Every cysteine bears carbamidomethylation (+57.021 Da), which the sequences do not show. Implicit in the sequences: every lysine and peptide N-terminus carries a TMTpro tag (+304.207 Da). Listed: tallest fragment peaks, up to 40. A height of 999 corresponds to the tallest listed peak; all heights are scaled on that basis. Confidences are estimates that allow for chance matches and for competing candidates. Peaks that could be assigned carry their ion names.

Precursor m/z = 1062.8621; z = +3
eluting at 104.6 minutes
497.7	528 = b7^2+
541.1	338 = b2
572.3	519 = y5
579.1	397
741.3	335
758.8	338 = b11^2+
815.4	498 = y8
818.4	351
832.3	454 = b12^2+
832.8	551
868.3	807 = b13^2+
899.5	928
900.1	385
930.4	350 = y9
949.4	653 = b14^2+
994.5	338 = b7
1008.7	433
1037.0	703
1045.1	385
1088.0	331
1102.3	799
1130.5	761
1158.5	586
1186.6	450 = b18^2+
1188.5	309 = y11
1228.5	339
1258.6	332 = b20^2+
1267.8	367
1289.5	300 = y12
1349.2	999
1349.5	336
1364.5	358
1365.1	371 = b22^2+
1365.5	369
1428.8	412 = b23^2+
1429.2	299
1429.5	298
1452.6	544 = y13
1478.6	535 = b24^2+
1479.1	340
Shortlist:
  HVGPEAVYPFDFAYTEEN(deam)GSVLQVGR, probability 98%
Theoretical neutral mass: 3185.5630 Da; Backbone bonds with an ion: 14 of 25; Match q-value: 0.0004; Order not fixed by the main ion series: H1-V2, G3-V7, Y8-D11, G19-S20, G25-R26

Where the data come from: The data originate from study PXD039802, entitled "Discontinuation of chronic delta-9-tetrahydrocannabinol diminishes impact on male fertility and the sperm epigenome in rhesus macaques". The sample derives from Macaca mulatta. Conditions of this sample: run type: fraction series; material: seminal fluid; mixed conditions: pre-THC, moderate THC, heavy THC and post-discontinuation samples plus pooled reference. Enzymatic digestion was performed using trypsin. What were the spectra measured on? Orbitrap Fusion. Fragments were measured at unit resolution, so match them within 0.5 m/z.